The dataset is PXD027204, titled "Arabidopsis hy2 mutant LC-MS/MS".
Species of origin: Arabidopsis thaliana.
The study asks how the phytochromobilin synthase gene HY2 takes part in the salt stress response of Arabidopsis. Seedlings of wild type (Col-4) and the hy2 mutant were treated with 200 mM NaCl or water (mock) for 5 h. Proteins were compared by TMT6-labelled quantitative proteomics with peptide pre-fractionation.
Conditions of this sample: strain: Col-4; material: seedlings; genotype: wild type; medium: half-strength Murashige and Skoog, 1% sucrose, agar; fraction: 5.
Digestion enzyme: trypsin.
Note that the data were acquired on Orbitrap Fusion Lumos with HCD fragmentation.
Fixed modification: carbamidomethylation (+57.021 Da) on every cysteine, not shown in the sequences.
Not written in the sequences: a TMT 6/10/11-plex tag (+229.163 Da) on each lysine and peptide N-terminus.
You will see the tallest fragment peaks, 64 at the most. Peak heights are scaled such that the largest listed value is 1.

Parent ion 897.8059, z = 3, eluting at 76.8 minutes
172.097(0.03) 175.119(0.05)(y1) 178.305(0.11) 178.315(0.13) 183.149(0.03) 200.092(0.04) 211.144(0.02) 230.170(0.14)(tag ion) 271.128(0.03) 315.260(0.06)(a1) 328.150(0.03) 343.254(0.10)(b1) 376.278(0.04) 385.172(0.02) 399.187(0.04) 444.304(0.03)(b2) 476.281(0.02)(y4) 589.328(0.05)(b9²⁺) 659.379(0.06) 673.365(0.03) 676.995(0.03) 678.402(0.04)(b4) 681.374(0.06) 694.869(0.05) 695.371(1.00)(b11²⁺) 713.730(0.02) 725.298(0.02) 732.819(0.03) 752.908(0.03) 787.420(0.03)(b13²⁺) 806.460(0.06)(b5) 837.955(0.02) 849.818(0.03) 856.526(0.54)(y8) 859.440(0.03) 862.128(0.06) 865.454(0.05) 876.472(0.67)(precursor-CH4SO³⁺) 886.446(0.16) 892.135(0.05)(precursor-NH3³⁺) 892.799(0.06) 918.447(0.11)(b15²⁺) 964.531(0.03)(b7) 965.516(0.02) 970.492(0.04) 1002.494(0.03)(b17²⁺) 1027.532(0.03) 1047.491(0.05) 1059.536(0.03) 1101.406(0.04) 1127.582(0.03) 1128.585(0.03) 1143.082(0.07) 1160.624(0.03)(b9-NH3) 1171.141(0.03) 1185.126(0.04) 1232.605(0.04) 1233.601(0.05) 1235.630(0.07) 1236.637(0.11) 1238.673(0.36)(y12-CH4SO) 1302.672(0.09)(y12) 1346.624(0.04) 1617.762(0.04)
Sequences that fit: {"ITSFQGTGRPDPSM[Oxidation]DPALVTSLR": "99%"}
Calculated mass: 2690.3901 Da
Share of listed intensity explained: 63%
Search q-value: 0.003
Protein: Peroxidase 57 (PER57, Q43729)
Protein's organism: Arabidopsis thaliana
Order taken from the database: S3-F4, G6-T7, G8-R9, P10-D11, P12-S13, M14-D15, P16-A17, L18-V19, T20-L22